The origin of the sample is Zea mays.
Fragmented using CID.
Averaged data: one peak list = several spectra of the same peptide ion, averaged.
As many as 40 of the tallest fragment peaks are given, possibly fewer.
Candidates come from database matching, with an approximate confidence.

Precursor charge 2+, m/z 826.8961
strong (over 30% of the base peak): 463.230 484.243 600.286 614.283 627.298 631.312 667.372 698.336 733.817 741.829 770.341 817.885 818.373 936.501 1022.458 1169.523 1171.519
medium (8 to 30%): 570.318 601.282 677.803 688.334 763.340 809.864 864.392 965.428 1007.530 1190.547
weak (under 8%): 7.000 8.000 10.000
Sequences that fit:
#1 LGQGQFGTTYHC[+57.0215]VGK: firm
Calculated mass: 1651.7777 Da | Explained intensity: 67% | Cleavages seen: 10 of 14
Annotated peaks:
463.230	y4
600.286	y5
763.340	y6
864.392	y7
965.428	y8
1022.458	y9
1169.523	y10
677.803	y12++
741.829	y13++
770.341	y14++
484.243	b5
631.312	b6
688.334	b7
1190.547	b11
614.283	b6-NH3
817.885	prec-H2O++
818.373	prec-NH3++
601.282	y5 iso1